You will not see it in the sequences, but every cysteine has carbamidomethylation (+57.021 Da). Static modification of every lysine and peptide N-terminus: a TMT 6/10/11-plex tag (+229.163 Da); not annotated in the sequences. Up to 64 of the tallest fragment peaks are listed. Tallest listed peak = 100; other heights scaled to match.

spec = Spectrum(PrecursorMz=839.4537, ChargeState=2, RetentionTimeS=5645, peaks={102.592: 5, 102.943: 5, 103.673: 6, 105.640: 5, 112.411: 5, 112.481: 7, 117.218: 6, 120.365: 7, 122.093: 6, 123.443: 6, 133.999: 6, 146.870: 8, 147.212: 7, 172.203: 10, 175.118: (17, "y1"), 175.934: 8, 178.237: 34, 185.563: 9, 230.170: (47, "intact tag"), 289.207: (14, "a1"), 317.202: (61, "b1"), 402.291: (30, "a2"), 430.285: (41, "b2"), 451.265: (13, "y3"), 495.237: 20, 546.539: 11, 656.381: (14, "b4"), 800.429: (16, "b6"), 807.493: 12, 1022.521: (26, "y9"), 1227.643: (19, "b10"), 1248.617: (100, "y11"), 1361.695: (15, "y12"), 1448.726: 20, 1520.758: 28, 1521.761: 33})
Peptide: SLPEGSLGQEYLR
Confidence: 0.99
Mods: only the fixed ones; Chemical formula: C71[13C]4H121N18[15N]O24; Calculated mass: 1676.8936 Da; Mass error: -0.5 ppm; Backbone bonds with an ion: 6 of 12; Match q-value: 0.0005; Precursor neutral mass: 1676.893 Da

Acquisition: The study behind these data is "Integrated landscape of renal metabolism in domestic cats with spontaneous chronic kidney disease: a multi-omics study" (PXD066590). Sample from Felis catus. Experimental condition: material: kidney medulla. Protein digestion was performed with trypsin. Instrument | Orbitrap Fusion Lumos.